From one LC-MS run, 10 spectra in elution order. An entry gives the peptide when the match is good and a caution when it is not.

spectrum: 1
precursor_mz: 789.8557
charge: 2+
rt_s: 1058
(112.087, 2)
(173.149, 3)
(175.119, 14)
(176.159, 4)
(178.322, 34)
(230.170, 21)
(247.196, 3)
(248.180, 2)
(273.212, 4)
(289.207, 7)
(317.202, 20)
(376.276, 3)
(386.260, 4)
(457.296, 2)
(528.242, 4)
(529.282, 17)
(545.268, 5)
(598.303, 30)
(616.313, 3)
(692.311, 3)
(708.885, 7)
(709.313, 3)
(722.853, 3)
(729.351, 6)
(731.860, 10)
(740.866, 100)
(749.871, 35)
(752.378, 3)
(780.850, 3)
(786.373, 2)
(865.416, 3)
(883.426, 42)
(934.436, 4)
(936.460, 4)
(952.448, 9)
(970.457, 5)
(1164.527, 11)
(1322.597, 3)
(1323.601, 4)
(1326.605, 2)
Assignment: [TMT6plex]-SPDS[Phospho]PGPSPSADR (0.99)
Marked peaks: 112.087 R-NH3 immonium, 175.119 y1, 230.170 tag ion, 289.207 a1, 317.202 b1, 386.260 a2, 528.242 y5-NH3, 529.282 b3, 545.268 y5, 598.303 b4-H3PO4, 729.351 y7, 740.866 parent-H3PO4 2+, 752.378 b6-H3PO4, 780.850 parent-H2O 2+, 786.373 y8, 865.416 y9-H2O, 883.426 y9, 936.460 b8-H3PO4, 952.448 y10-H3PO4, 1164.527 y12-H3PO4

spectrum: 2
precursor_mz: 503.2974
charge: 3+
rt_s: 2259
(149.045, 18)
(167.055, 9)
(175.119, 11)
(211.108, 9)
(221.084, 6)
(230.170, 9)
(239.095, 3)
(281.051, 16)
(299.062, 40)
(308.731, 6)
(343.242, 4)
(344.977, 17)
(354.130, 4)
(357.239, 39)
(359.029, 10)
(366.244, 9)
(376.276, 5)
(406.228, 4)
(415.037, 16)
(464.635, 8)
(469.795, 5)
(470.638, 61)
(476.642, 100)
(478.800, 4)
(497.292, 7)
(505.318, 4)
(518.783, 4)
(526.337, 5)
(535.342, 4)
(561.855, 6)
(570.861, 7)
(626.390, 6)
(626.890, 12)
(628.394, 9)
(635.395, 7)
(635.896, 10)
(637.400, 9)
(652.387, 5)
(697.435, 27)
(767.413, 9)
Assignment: [TMT6plex]-GK[TMT6plex]S[Phospho]PQLALR (0.99)
Marked peaks: 175.119 y1, 230.170 tag ion, 357.239 b3-H3PO4 2+, 406.228 b3 2+, 469.795 b5-H3PO4 2+, 470.638 parent-H3PO4 3+, 497.292 parent-H2O 3+, 518.783 b5 2+, 526.337 b6-H3PO4 2+, 561.855 b7-H3PO4 2+, 697.435 y6

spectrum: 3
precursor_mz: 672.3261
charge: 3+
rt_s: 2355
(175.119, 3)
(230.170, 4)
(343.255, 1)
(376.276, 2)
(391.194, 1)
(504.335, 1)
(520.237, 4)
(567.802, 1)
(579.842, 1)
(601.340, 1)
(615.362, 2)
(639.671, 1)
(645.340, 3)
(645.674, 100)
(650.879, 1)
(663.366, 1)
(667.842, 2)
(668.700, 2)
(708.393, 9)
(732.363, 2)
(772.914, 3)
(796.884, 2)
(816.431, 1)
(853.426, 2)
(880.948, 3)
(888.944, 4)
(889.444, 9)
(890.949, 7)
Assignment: [TMT6plex]-LEEAEK[TMT6plex]AADES[Phospho]ER (0.90)
Marked peaks: 175.119 y1, 230.170 tag ion, 343.255 b1, 579.842 b6 2+, 601.340 b3, 615.362 b7 2+, 639.671 parent-H3PO4 3+, 650.879 b8 2+, 708.393 b9 2+, 772.914 b10 2+

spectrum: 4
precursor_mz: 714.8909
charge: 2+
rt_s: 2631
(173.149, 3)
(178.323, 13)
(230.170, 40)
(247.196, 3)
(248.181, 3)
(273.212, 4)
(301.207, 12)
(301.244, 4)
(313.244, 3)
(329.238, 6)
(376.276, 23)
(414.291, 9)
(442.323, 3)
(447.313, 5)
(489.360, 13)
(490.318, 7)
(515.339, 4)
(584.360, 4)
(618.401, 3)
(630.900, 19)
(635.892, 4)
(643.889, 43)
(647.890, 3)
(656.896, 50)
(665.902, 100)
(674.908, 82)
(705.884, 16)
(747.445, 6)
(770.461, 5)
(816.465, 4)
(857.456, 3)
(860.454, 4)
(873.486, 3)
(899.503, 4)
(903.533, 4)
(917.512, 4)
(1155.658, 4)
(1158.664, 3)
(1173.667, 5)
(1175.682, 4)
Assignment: [TMT6plex]-ALTS[Phospho]EEIK[TMT6plex] (0.99)
Marked peaks: 230.170 tag ion, 273.212 a1, 301.207 b1, 376.276 y1, 414.291 b2, 489.360 y2, 515.339 b3, 584.360 b4-H3PO4, 618.401 y3, 665.902 parent-H3PO4 2+, 705.884 parent-H2O 2+, 747.445 y4, 816.465 y5-H3PO4, 917.512 y6-H3PO4

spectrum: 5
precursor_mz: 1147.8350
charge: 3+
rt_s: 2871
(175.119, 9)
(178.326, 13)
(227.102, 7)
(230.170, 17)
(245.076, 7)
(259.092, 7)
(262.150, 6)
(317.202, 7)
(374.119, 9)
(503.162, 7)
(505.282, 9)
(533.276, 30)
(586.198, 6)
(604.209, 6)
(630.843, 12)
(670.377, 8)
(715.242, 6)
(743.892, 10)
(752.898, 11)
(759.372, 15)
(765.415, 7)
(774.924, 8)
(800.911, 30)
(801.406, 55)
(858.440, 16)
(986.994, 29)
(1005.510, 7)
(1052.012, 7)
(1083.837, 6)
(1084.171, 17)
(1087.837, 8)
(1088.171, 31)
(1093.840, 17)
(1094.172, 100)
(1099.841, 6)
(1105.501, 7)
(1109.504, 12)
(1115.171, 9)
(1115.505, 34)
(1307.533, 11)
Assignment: [TMT6plex]-SSEPEVFVRPQDSIGDEASEEM[Oxidation]S[Phospho]SSSSSR (0.15); else [TMT6plex]-SSEPEVFVRPQDSIGDEAS[Phospho]EEM[Oxidation]SSSSSSR (0.15); else [TMT6plex]-SSEPEVFVRPQDSIGDEASEEM[Oxidation]SSSSS[Phospho]SR (0.15); else [TMT6plex]-SSEPEVFVRPQDSIGDEASEEM[Oxidation]SSS[Phospho]SSSR (0.15)
Localization is not certain.
Marked peaks (first sequence): 175.119 y1, 230.170 tag ion, 262.150 y2, 317.202 b1, 505.282 a3, 533.276 b3, 630.843 b9 2+, 759.372 b5, 800.911 b12 2+, 801.406 b12 2+ isotope, 858.440 b6, 986.994 b16 2+, 1005.510 b7, 1115.171 parent-H3PO4 3+, 1115.505 parent-H3PO4 3+ isotope

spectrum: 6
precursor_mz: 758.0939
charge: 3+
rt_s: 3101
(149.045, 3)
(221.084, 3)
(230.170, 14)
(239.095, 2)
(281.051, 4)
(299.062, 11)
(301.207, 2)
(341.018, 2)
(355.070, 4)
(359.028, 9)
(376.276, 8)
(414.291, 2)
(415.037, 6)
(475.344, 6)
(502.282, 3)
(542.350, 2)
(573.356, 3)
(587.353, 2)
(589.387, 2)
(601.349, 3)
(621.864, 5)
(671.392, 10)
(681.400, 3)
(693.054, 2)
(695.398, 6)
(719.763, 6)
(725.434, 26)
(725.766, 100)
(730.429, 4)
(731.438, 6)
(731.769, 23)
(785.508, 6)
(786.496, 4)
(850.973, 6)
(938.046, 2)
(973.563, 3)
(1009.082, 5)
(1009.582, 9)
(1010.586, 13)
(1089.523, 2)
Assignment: [TMT6plex]-ASNVAGSK[TMT6plex]S[Phospho]FPVNVK[TMT6plex] (0.90); else [TMT6plex]-ASNVAGS[Phospho]K[TMT6plex]SFPVNVK[TMT6plex] (0.05)
Localization is not certain.
Marked peaks (first sequence): 230.170 tag ion, 301.207 b1, 376.276 y1, 475.344 y2, 502.282 b3, 573.356 a4, 587.353 b8 2+, 589.387 y3, 601.349 b4, 621.864 b9-H3PO4 2+, 695.398 b10-H3PO4 2+, 725.434 parent-H3PO4 3+, 785.508 y5

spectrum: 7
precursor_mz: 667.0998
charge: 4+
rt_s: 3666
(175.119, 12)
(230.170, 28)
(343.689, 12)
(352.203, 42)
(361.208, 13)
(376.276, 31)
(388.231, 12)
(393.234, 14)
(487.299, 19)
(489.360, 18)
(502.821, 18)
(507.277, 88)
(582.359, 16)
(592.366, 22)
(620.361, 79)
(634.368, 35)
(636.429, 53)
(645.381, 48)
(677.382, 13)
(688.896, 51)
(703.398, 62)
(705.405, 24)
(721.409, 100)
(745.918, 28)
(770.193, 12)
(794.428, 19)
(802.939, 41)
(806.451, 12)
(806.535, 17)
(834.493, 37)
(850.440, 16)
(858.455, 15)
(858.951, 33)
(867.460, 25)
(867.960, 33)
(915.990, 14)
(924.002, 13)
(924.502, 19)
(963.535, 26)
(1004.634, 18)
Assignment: [TMT6plex]-YNLTLENNSGS[Phospho]K[TMT6plex]TAFVNVR (0.95)
Marked peaks: 175.119 y1, 230.170 tag ion, 388.231 y3, 393.234 b1, 487.299 y4, 507.277 b2, 582.359 y8 2+, 592.366 a3, 620.361 b3, 634.368 y5, 645.381 y10-H3PO4 2+, 688.896 y11-H3PO4 2+, 703.398 b4-H2O, 705.405 y6, 721.409 b4, 745.918 y12-H3PO4 2+, 802.939 y13-H3PO4 2+, 806.451 y7, 834.493 b5, 867.460 y14-H3PO4 2+, 867.960 y14-H3PO4 2+ isotope, 924.002 y15-H3PO4 2+, 924.502 y15-H3PO4 2+ isotope, 963.535 b6

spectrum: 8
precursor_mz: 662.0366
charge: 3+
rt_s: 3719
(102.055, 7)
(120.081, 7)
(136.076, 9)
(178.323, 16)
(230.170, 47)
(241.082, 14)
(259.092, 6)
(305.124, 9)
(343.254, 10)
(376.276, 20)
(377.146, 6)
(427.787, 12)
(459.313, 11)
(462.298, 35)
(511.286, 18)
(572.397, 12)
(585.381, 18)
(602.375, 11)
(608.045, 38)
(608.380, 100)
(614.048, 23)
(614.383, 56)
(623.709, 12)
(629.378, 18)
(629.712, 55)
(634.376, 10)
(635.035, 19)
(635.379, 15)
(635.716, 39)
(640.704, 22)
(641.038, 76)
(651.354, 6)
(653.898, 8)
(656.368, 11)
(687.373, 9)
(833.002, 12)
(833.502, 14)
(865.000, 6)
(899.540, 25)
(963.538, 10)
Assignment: [TMT6plex]-LLELRS[Phospho]PTELM[Oxidation]K[TMT6plex] (0.90)
Marked peaks: 102.055 E immonium, 230.170 tag ion, 343.254 b1, 376.276 y1, 427.787 b5 2+, 459.313 y2-CH4SO, 462.298 b6-H3PO4 2+, 511.286 b6 2+, 572.397 y3-CH4SO, 585.381 b3, 629.378 parent-H3PO4 3+, 640.704 parent-CH4SO 3+, 656.368 parent-NH3 3+, 899.540 y6-CH4SO, 963.538 y6

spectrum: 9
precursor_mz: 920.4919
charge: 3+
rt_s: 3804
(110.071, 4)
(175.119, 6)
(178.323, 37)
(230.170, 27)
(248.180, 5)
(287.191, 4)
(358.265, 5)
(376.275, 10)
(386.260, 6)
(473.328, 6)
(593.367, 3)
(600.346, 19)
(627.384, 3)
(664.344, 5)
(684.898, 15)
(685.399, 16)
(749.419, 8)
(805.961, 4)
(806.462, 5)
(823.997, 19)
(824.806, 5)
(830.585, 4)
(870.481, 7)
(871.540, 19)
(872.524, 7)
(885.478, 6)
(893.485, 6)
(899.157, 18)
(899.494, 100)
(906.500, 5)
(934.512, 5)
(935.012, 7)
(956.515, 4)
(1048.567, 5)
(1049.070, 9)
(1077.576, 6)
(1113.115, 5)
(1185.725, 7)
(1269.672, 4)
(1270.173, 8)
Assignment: [TMT6plex]-GVGPIK[TMT6plex]ENDEIEAGIDGVVSM[Oxidation]R (0.90)
Marked peaks: 175.119 y1, 230.170 tag ion, 287.191 b1, 358.265 a2, 386.260 b2, 600.346 y6-CH4SO, 627.384 b8 2+, 664.344 y6, 684.898 b9 2+, 685.399 b9 2+ isotope, 749.419 b10 2+, 805.961 b11 2+, 806.462 b11 2+ isotope, 870.481 b12 2+, 885.478 y9-CH4SO, 899.157 parent-CH4SO 3+, 934.512 b14 2+, 935.012 b14 2+ isotope, 956.515 y10-CH4SO, 1048.567 b16 2+, 1049.070 b16 2+ isotope

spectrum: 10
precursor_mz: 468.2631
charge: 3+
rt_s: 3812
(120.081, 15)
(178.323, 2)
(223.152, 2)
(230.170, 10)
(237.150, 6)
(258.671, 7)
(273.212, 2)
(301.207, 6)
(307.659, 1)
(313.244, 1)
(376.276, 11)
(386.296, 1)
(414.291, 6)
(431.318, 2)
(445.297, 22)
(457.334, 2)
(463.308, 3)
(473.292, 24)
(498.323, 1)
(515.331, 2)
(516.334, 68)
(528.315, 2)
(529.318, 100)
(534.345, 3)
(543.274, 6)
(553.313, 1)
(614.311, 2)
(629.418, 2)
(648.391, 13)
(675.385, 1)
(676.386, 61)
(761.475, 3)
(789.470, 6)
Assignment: [TMT6plex]-ALDFIAS[Phospho]K[TMT6plex] (0.99)
Marked peaks: 120.081 F immonium, 223.152 y2-H3PO4 2+, 230.170 tag ion, 258.671 y3-H3PO4 2+, 273.212 a1, 301.207 b1, 307.659 y3 2+, 376.276 y1, 386.296 a2, 414.291 b2, 445.297 y2-H3PO4, 516.334 y3-H3PO4, 529.318 b3, 543.274 y2, 614.311 y3, 629.418 y4-H3PO4, 648.391 a4, 676.386 b4, 761.475 a5, 789.470 b5

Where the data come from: Taxon: Mus musculus. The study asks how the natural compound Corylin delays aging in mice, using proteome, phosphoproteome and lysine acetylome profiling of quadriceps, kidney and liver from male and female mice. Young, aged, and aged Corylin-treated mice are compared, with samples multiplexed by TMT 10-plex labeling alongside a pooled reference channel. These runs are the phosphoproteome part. The digest was prepared with trypsin. Spectra were acquired on Orbitrap Fusion Lumos.